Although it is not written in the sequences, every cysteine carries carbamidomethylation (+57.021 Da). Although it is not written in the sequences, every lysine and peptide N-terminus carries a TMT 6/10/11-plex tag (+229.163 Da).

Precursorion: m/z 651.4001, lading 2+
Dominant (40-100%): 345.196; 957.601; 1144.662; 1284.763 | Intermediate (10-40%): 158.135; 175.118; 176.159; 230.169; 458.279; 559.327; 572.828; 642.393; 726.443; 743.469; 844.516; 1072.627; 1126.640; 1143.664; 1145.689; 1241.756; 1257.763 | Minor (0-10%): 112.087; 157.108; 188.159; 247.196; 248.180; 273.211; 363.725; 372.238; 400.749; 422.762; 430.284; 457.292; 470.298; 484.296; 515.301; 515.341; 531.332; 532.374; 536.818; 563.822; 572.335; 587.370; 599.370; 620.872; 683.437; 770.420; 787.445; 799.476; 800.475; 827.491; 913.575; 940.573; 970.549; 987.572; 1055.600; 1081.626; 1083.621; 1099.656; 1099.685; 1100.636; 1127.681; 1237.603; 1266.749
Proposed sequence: DITPNKR
Probability correct: 99%
Modified residues: only the fixed ones
Precursor error: -0.9 ppm
Intensity explained: 40%
Cleavages seen: 5 of 6
Residues whose order the peaks leave open: P4-N5
What each peak is:
imm R-NH3 112.087
y1-H2O 157.108
y1 175.118
intact tag 230.169
b1 345.196
y4-NH3(2+) 363.725
y4(2+) 372.238
y5(2+) 422.762
a2 430.284
b2 458.279
y6-H2O(2+) 470.298
a3 531.332
y2 532.374
b3 559.327
p-H2O(2+) 642.393
y4-NH3 726.443
y4 743.469
b5 770.420
y5-NH3 827.491
y5 844.516
y6-NH3 940.573
y6 957.601
a6 1099.685
b6 1127.681

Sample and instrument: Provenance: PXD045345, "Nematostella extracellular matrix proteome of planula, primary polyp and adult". The sample comes from Nematostella vectensis. Sample conditions: material: decellularized mesoglea (extracellular matrix). enzyme=trypsin. Spectra from Q Exactive.